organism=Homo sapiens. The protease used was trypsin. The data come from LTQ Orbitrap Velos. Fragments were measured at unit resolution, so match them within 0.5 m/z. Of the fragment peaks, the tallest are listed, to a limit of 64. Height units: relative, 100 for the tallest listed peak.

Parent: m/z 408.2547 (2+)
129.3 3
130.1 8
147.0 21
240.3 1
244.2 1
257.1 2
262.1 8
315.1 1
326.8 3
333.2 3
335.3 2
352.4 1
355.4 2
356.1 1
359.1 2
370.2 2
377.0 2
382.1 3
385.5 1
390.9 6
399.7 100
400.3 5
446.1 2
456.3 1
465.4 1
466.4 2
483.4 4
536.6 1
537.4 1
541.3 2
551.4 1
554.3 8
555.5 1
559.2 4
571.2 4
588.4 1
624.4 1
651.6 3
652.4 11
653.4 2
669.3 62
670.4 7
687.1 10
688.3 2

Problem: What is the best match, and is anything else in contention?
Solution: KKISPDK
Conf.: 99%

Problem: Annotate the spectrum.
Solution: 130.1 (y(1)-NH3), 147.0 (y(1)), 262.1 (y(2)), 554.3 (b(5)), 559.2 (y(5)), 652.4 (b(6)-NH3), 653.4 (b(6)-NH3 M+1), 669.3 (b(6)), 687.1 (y(6)), 688.3 (y(6) M+1)

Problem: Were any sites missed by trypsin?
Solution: The count is 2, after K1 and K2.